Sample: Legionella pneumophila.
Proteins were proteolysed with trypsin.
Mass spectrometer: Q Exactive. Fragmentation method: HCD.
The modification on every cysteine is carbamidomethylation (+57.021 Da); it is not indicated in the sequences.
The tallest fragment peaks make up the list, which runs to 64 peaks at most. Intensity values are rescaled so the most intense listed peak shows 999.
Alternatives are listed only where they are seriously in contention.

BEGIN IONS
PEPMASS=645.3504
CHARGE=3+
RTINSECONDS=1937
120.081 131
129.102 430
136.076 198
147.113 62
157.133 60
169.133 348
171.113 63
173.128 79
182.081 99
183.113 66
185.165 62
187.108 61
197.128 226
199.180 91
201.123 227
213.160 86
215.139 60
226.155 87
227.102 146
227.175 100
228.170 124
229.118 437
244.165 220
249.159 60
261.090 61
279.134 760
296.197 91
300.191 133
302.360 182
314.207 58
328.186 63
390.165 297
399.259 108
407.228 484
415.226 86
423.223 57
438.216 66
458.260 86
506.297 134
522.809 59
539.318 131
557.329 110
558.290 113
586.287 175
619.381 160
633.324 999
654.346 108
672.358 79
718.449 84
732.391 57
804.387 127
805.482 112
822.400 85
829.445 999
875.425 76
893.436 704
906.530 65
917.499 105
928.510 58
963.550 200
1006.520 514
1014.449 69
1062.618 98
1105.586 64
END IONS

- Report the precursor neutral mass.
  1933.029 Da; that is (m/z − 1.00728) times 3.

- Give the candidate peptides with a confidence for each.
  KLSNDYTAIVPVPEYPK
P(correct): 99%

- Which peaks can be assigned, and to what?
  129.102 is y(1)-H2O, 136.076 is Y immonium, 147.113 is y(1), 169.133 is int(VP-CO), 173.128 is int(LS-CO), 183.113 is int(LS-H2O), 185.165 is int(IV-CO), 197.128 is int(VP), 201.123 is int(LS), 213.160 is int(IV), 226.155 is y(2)-H2O, 227.102 is int(PE), 244.165 is y(2), 296.197 is int(VPV), 390.165 is int(PEY), 407.228 is y(3), 415.226 is y(7) 2+, 423.223 is int(PVPE), 438.216 is b(8)-H2O 2+, 558.290 is b(5), 586.287 is int(PVPEY), 633.324 is y(5), 732.391 is y(6), 804.387 is b(7)-H2O, 822.400 is b(7), 829.445 is y(7), 875.425 is b(8)-H2O, 893.436 is b(8), 928.510 is y(8), 1006.520 is b(9), 1105.586 is b(10)

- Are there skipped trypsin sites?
  Uncut after K1; total 1.

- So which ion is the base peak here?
  The m/z 633.324 peak is y(5), meaning the last 5 residues (PEYPK), charge 1+.

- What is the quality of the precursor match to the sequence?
  Calculation gives m/z 645.3472, hence an error of +5.0 ppm.